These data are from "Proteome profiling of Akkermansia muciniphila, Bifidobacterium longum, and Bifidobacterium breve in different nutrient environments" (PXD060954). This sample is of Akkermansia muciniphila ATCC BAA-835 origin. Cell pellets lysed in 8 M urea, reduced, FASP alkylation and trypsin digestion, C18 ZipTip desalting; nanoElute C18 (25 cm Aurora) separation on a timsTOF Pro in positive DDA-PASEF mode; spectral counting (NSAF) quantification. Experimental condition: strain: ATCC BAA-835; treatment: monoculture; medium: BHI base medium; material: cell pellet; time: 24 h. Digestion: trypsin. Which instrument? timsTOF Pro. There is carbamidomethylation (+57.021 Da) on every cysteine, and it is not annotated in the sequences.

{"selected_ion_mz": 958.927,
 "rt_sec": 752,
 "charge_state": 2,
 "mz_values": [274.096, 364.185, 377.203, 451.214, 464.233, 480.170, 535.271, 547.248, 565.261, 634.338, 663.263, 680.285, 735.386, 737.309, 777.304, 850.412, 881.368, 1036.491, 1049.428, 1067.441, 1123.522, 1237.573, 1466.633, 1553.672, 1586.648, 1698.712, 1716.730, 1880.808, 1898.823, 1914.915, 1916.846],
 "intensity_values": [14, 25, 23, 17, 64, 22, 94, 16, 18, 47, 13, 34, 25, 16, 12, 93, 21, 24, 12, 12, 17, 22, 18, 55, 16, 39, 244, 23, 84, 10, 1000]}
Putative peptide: TVYSNDGGSWN[Deamidated]TVASTEK (very strong, 99%)
PTMs: deamidation on N11
Theoretical neutral mass: 1915.8436 Da
Share of listed intensity explained: 93%
Assignments: {"364.19": "b3", "377.20": "y3", "451.21": "b4", "464.23": "y4", "480.17": "int YSND", "535.27": "y5", "547.25": "b5-H2O", "565.26": "b5", "634.34": "y6", "663.26": "b6-NH3", "680.29": "b6", "735.39": "y7", "737.31": "b7", "777.30": "b8-NH3", "850.41": "y8", "881.37": "b9", "1036.49": "y9", "1049.43": "b10-H2O", "1067.44": "b10", "1123.52": "y10", "1237.57": "y12", "1466.63": "y14", "1553.67": "y15", "1698.71": "y16-H2O", "1716.73": "y16", "1916.85": "precursor"}